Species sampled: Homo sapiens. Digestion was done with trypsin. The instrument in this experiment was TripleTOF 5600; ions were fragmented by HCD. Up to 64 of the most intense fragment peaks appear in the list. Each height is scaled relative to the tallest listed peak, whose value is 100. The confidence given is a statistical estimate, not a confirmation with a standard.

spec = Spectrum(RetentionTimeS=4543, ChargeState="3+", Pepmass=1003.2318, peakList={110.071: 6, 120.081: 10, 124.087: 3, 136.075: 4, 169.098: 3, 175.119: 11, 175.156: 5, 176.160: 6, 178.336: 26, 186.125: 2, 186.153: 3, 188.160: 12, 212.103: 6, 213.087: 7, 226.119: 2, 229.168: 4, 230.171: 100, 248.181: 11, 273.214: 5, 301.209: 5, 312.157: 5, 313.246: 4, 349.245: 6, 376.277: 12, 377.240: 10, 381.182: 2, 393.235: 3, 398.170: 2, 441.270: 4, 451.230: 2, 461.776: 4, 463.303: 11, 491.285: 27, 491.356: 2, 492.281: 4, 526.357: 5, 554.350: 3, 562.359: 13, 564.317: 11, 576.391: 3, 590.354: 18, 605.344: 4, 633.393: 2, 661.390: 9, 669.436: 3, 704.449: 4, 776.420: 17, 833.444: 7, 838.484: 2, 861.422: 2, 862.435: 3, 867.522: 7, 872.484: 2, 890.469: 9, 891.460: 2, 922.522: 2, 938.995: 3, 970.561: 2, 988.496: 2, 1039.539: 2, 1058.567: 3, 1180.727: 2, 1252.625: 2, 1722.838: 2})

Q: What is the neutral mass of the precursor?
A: It is 3006.674 Da, since (m/z − 1.00728) × 3 gives that value.

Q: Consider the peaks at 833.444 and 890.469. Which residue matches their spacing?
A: Taking the difference yields 57.025, in agreement with glycine (G), residue mass 57.021.

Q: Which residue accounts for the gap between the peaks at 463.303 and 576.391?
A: The separation is 113.088, consistent with leucine or isoleucine (L/I) at residue mass 113.084.

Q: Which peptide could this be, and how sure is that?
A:
  (tmt)-FNVAN(deam)GGPAPDVVSDK(tmt)IYQISK(tmt), probability 99%

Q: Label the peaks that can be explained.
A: 120.08 F immonium | 136.08 Y immonium | 212.10 GGP internal | 226.12 GPA internal | 230.17 intact tag | 312.16 PDV internal | 349.25 a1+ | 376.28 y1+ | 377.24 b1+ | 381.18 PAPD internal | 463.30 y2+ | 491.29 b2+ | 562.36 a3+ | 576.39 y3+ | 590.35 b3+ | 633.39 a4+ | 661.39 b4+ | 669.44 y7++ | 704.45 y4+ | 776.42 b5+ | 833.44 b6+ | 867.52 y5+ | 890.47 b7+ | 1058.57 b9+ | 1252.63 b11-H2O+